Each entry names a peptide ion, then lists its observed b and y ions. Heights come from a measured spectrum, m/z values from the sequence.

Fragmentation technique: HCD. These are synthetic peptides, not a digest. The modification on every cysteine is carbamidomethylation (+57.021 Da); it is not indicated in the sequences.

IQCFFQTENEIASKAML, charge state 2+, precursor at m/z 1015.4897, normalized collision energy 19
242.150 (20) (b2)
402.181 (13) (b3)
462.274 (13) (y4)
549.307 (22) (y5)
620.344 (26) (y6)
884.422 (60) (b15++)
894.918 (11) (y15++)
949.942 (100) (b16++)
958.948 (8) (y16++)
976.513 (12) (y9)
1206.604 (18) (y11)
1297.552 (8) (b10)
1334.662 (11) (y12)
1410.636 (13) (b11)
1481.730 (31) (y13)
1628.799 (10) (y14)
1788.829 (9) (y15)

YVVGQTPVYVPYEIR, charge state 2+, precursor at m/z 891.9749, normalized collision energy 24
175.119 (2) (y1)
263.139 (26) (b2)
288.203 (5) (y2)
362.207 (8) (b3)
417.246 (1) (y3)
419.229 (4) (b4)
547.287 (10) (b5)
568.311 (8) (y9++)
580.309 (1) (y4)
618.835 (5) (y10++)
648.335 (26) (b6)
677.362 (59) (y5)
682.864 (1) (y11++)
711.375 (1) (y12++)
745.388 (3) (b7)
760.909 (15) (y13++)
776.430 (13) (y6)
810.443 (1) (y14++)
844.456 (5) (b8)
939.493 (12) (y7)
1007.520 (4) (b9)
1038.562 (3) (y8)
1106.588 (9) (b10)
1135.615 (100) (y9)
1203.641 (1) (b11)
1236.662 (26) (y10)
1364.721 (5) (y11)
1366.704 (1) (b12)
1421.742 (15) (y12)
1495.747 (1) (b13)
1520.811 (4) (y13)
1608.831 (1) (b14)

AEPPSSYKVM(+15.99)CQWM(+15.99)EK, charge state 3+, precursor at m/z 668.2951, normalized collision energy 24
147.113 (1) (y1)
201.087 (31) (b2)
276.155 (1) (y2)
298.140 (3) (b3)
569.257 (15) (b6)
609.270 (1) (y4)
717.814 (2) (y10++)
761.330 (2) (y11++)
804.846 (8) (y12++)
853.373 (48) (y13++)
897.359 (1) (y6)
901.899 (100) (y14++)
928.886 (1) (b15++)
1143.463 (1) (y8)

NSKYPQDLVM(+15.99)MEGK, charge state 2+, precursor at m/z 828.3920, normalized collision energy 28
202.082 (7) (b2)
204.134 (9) (y2)
330.177 (25) (b3)
493.241 (71) (b4)
582.275 (5) (y10++)
611.253 (10) (y5)
710.321 (7) (y6)
718.352 (5) (b6)
727.855 (19) (y12++)
771.371 (7) (y13++)
823.405 (6) (y7)
833.379 (8) (b7)
1163.543 (100) (y10)
1326.607 (31) (y11)
1452.650 (4) (b12)

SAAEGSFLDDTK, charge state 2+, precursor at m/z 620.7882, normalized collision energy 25
147.113 (18) (y1)
159.076 (64) (b2)
230.114 (47) (b3)
248.160 (11) (y2)
359.156 (22) (b4)
478.214 (7) (y4)
503.210 (6) (b6)
541.754 (35) (y10++)
591.298 (26) (y5)
738.367 (28) (y6)
825.399 (14) (y7)
882.420 (100) (y8)
1011.463 (37) (y9)
1082.500 (40) (y10)

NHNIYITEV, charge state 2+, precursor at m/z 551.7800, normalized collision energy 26
118.086 (78) (y1)
247.129 (28) (y2)
348.177 (35) (y3)
479.236 (52) (b4)
642.299 (69) (b5)
755.383 (100) (b6)
856.431 (29) (b7)

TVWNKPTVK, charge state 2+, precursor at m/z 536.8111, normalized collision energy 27
147.113 (13) (y1)
201.123 (32) (b2)
246.181 (2) (y2)
387.203 (4) (b3)
436.753 (97) (y7++)
444.282 (19) (y4)
486.287 (13) (y8++)
501.246 (2) (b4)
572.377 (9) (y5)
629.341 (1) (b5)
686.420 (24) (y6)
726.393 (7) (b6)
827.441 (2) (b7)
872.499 (100) (y7)
926.509 (7) (b8)

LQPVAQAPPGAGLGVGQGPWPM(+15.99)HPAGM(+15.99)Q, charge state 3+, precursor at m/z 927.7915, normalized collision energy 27
147.076 (7) (y1)
242.150 (34) (b2)
339.203 (4) (b3)
438.271 (6) (b4)
450.689 (29) (y8++)
509.308 (7) (b5)
519.223 (23) (y5)
592.255 (29) (y10++)
620.766 (29) (y11++)
637.367 (7) (b6)
708.404 (61) (b7)
713.306 (7) (y13++)
791.350 (6) (y15++)
900.370 (100) (y8)
1030.568 (16) (b11)
1037.485 (82) (y21++)
1073.004 (7) (y22++)
1087.589 (6) (b12)
1183.502 (28) (y10)
1240.524 (25) (y11)
1270.612 (8) (y26++)
1356.763 (8) (b15)

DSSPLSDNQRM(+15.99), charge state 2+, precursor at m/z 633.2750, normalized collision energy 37
166.053 (7) (y1)
203.066 (9) (b2)
290.098 (3) (b3)
322.154 (6) (y2)
340.145 (2) (y5++)
387.151 (4) (b4)
440.203 (2) (y7++)
450.213 (6) (y3)
488.729 (24) (y8++)
532.245 (2) (y9++)
564.256 (23) (y4)
679.283 (20) (y5)
766.315 (100) (y6)
879.399 (35) (y7)
976.452 (24) (y8)
1063.484 (1) (y9)
1100.497 (1) (b10)

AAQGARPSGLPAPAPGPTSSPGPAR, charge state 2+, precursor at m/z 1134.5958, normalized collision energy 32
143.081 (3) (b2)
175.119 (57) (y1)
271.140 (9) (b3)
328.162 (8) (b4)
343.209 (12) (y3)
399.199 (10) (b5)
497.283 (71) (y5)
555.300 (93) (b6)
584.315 (20) (y6)
671.347 (16) (y7)
680.354 (9) (y15++)
739.385 (10) (b8)
796.406 (9) (b9)
857.450 (14) (y19++)
869.448 (15) (y9)
909.490 (58) (b10)
926.469 (9) (y10)
963.495 (11) (b22++)
971.019 (11) (y21++)
999.529 (13) (y22++)
1023.522 (75) (y11)
1077.580 (58) (b12)
1191.612 (66) (y13)
1245.670 (83) (b14)
1342.723 (12) (b15)
1359.702 (100) (y15)
1399.744 (13) (b16)
1472.786 (8) (y16)
1529.807 (10) (y17)
1684.877 (6) (b19)
1713.892 (69) (y19)
1771.909 (31) (b20)

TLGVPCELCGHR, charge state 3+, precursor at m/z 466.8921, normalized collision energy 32
175.119 (19) (y1)
215.139 (26) (b2)
272.160 (16) (b3)
369.199 (10) (y3)
466.197 (9) (y7++)
514.724 (100) (y8++)
529.230 (18) (y4)
642.314 (19) (y5)
771.357 (26) (y6)
931.387 (33) (y7)
1028.440 (22) (y8)

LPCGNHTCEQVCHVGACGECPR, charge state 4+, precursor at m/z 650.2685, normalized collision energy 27
175.119 (2) (y1)
211.144 (14) (b2)
272.172 (9) (y2)
340.153 (3) (b6++)
371.175 (5) (b3)
389.652 (9) (y6++)
390.677 (7) (b7++)
425.171 (3) (y7++)
432.202 (12) (y3)
453.681 (2) (y8++)
470.692 (3) (b8++)
503.216 (24) (y9++)
531.883 (25) (b13+++)
535.213 (2) (b9++)
561.245 (3) (y4)
564.906 (13) (b14+++)
571.745 (14) (y10++)
583.913 (10) (b15+++)
599.242 (8) (b10++)
606.909 (10) (y15+++)
607.592 (5) (b16+++)
640.592 (9) (y16+++)
648.777 (4) (b11++)
651.760 (18) (y11++)
660.936 (3) (b17+++)
679.298 (8) (b6)
686.278 (3) (y17+++)
701.295 (11) (y12++)
728.792 (5) (b12++)
743.300 (18) (y19+++)
765.324 (15) (y13++)
778.297 (17) (y6)
796.643 (100) (y20+++)
797.321 (73) (b13++)
828.994 (75) (y21+++)
829.845 (15) (y14++)
849.334 (9) (y7)
906.356 (90) (y8)
909.861 (16) (y15++)
960.384 (4) (y16++)
1005.424 (19) (y9)
1142.483 (5) (y10)
1302.514 (3) (y11)

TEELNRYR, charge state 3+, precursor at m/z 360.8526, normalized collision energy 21
175.119 (1) (y1)
231.098 (9) (b2)
247.645 (1) (y3++)
304.667 (3) (y4++)
338.182 (1) (y2)
360.140 (1) (b3)
361.209 (14) (y5++)
372.188 (1) (b6++)
425.730 (100) (y6++)
473.224 (1) (b4)
490.251 (63) (y7++)
608.326 (1) (y4)
721.410 (1) (y5)

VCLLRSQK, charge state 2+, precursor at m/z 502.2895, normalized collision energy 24
147.113 (21) (y1)
260.106 (61) (b2)
275.171 (2) (y2)
362.203 (7) (y3)
372.740 (5) (y6++)
373.190 (16) (b3)
429.237 (6) (b7++)
452.755 (100) (y7++)
486.274 (2) (b4)
518.305 (15) (y4)
631.389 (39) (y5)
642.376 (10) (b5)
729.408 (3) (b6)
744.473 (95) (y6)
857.466 (23) (b7)
904.503 (17) (y7)